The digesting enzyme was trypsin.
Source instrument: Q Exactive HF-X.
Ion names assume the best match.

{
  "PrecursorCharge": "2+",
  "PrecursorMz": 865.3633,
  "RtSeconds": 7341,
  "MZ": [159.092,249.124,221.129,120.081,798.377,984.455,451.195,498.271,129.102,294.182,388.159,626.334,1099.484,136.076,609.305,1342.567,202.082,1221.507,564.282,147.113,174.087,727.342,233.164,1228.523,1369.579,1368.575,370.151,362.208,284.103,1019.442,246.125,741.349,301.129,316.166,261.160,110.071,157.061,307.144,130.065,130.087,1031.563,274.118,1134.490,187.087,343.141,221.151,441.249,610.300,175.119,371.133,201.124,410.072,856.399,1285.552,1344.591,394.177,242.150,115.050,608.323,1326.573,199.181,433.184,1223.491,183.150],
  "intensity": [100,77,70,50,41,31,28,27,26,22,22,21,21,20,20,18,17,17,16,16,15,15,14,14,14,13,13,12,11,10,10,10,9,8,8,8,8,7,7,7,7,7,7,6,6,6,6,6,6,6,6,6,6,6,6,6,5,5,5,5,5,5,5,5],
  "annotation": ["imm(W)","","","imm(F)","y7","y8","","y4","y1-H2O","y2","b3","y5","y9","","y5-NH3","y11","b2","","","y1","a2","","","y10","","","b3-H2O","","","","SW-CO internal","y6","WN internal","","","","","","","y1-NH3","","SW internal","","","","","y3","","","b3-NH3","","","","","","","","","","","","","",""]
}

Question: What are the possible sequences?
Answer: NSWNEDWGDQGFFK
Confidence in the match: 99%

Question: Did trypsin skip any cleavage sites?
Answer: Missed sites: 0.

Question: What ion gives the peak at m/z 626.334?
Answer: m/z 626.334 is labelled y5, which refers to the last 5 residues (QGFFK), charge 1+.